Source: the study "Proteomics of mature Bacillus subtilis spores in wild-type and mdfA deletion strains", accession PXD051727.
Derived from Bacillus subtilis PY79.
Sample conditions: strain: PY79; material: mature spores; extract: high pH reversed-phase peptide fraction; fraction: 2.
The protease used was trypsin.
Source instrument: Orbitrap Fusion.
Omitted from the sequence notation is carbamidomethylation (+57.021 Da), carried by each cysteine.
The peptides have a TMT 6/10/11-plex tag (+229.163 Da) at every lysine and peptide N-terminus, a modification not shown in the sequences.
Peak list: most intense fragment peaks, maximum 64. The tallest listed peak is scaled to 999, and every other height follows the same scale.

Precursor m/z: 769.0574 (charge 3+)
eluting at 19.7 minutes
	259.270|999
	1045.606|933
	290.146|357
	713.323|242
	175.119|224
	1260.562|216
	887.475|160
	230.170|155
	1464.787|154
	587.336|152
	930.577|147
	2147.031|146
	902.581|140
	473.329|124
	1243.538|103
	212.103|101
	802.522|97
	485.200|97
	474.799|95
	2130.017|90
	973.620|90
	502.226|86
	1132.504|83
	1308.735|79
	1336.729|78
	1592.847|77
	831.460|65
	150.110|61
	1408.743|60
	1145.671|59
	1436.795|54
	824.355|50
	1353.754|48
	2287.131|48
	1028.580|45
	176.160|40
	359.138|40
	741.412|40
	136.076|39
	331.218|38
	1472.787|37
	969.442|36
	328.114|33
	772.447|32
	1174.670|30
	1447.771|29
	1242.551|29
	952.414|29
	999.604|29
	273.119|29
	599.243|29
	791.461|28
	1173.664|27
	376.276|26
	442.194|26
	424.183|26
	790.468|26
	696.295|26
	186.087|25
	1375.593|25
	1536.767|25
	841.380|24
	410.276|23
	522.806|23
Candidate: TKNQN(deam)QYQQPNPDDR, very strong, 99%
Modifications: deamidation on N5 | Calculated mass: 2304.1500 Da | Explained intensity: 63% | Backbone bonds with an ion: 11 of 14 | From protein: Small, acid-soluble spore protein Tlp (tlp, Q45060) | Location: 2-16
Annotated peaks: 1045.61 = b5 | 290.15 = y2 | 713.32 = y6 | 175.12 = y1 | 1260.56 = y10 | 230.17 = intact tag | 1464.79 = b8 | 587.34 = b6++ | 930.58 = b4 | 902.58 = a4 | 1243.54 = y10-NH3 | 212.10 = int. PN | 802.52 = b3 | 485.20 = y4-NH3 | 502.23 = y4 | 1132.50 = y9 | 1308.74 = a7 | 1336.73 = b7 | 1592.85 = b9 | 1145.67 = a6 | 1436.80 = a8 | 824.36 = y7-NH3 | 1028.58 = b5-NH3 | 136.08 = imm(Y) | 331.22 = b1 | 969.44 = y8 | 328.11 = int. PDD | 1174.67 = b6 13C | 1447.77 = b8-NH3 | 1242.55 = y10-H2O | 952.41 = y8-NH3 | 273.12 = y2-NH3 | 599.24 = y5-NH3 | 1173.66 = b6 | 424.18 = int. PNPD | 696.30 = y6-NH3 | 1375.59 = y11 | 841.38 = y7